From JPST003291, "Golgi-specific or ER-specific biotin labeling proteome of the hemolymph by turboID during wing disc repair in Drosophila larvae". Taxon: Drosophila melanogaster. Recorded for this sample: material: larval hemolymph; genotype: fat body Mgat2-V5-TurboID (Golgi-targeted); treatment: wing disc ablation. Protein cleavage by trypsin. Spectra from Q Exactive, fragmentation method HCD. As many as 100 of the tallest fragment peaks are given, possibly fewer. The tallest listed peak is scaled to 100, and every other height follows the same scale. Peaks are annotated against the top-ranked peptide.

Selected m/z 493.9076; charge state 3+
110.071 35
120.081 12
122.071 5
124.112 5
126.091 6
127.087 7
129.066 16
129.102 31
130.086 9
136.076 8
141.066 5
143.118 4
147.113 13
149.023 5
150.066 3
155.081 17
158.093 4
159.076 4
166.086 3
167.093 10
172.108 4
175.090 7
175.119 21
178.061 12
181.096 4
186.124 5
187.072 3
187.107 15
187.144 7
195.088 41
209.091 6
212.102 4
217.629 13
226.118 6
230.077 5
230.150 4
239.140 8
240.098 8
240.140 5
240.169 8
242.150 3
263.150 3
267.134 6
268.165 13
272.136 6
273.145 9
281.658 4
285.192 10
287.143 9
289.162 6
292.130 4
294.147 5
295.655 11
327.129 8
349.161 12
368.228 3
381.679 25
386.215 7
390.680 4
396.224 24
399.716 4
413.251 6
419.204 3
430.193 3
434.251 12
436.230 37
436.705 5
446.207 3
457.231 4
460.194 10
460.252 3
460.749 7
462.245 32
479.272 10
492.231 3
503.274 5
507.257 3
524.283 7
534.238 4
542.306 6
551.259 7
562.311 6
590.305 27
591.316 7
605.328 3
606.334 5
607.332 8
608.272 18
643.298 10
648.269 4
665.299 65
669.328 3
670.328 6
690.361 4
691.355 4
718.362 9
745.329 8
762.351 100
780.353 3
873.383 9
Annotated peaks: 110.071 imm(H); 120.081 imm(F); 127.087 internal PG-CO; 155.081 internal PG; 158.093 y1-NH3; 167.093 a2; 175.119 y1; 195.088 b2; 212.102 internal PGG; 226.118 internal QP; 230.077 internal GGD; 242.150 internal LQ; 268.165 internal PGL; 272.136 y2-NH3; 287.143 b6-NH3++; 289.162 y2; 295.655 b6++; 327.129 internal PGGD; 349.161 b4; 381.679 y7++; 396.224 internal PGLQ; 419.204 y3-NH3; 434.251 a5; 436.230 y3; 436.705 y8-H2O++; 462.245 b5; 524.283 internal PGLQQ; 551.259 y4; 562.311 a6; 590.305 b6; 608.272 y5; 648.269 y6-NH3; 665.299 y6; 718.362 b7; 745.329 y7-NH3; 762.351 y7; 873.383 y8-NH3
Suggested sequence: GHPGLQQPGGDFNR
P(correct): 99%
Also possible: nothing close
Formula: C63H94N22O20; Mass error: -0.3 ppm; Explained intensity: 61%; Precursor neutral mass: 1478.701 Da; Order taken from the database: G1-H2, P3-G4